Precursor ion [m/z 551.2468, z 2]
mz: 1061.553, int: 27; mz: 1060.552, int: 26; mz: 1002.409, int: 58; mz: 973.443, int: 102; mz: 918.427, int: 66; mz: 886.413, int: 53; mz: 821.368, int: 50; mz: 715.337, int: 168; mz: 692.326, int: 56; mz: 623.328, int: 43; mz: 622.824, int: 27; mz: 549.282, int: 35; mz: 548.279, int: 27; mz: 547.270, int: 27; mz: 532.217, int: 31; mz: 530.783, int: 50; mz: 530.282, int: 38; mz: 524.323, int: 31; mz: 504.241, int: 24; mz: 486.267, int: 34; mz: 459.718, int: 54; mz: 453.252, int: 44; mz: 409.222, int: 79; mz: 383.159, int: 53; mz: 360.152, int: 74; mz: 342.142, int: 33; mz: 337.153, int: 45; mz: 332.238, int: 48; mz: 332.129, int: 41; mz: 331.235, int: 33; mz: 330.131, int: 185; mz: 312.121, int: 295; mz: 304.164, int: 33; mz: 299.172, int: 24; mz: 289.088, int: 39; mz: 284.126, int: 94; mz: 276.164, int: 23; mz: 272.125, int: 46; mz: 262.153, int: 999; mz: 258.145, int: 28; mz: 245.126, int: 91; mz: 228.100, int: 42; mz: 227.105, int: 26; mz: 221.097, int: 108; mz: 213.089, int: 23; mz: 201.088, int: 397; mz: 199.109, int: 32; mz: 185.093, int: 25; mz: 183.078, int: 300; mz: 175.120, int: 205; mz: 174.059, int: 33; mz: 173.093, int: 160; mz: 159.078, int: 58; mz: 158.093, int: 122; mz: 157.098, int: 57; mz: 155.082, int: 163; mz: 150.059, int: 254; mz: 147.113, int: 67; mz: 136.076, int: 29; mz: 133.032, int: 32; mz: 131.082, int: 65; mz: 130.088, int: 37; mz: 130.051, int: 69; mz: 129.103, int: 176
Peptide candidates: {"VGDDPNAEER": "99%"}
Calculated mass: 1100.4734 Da
Precursor mass error: +5.1 ppm
Backbone bonds with an ion: 7 of 9
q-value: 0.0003
Measured neutral mass: 1100.479 Da
Residues whose order the peaks leave open: P5-N6, A7-E8
Annotated peaks:
ion	m/z
a2	129.103
b2	157.098
y1-NH3	158.093
y1	175.120
b3	272.125
y2	304.164
y4	504.241
y6	715.337
y9	1002.409

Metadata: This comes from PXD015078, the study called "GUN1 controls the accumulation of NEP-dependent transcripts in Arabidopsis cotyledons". The sample was sourced from Arabidopsis thaliana. The sample: strain: Col-0; genotype: wild type; material: seedlings (cotyledons); treatment: lincomycin; time: 6 days after sowing; extract: soluble protein fraction. Cleavage enzyme: trypsin. Measurements were performed with Q Exactive as the instrument.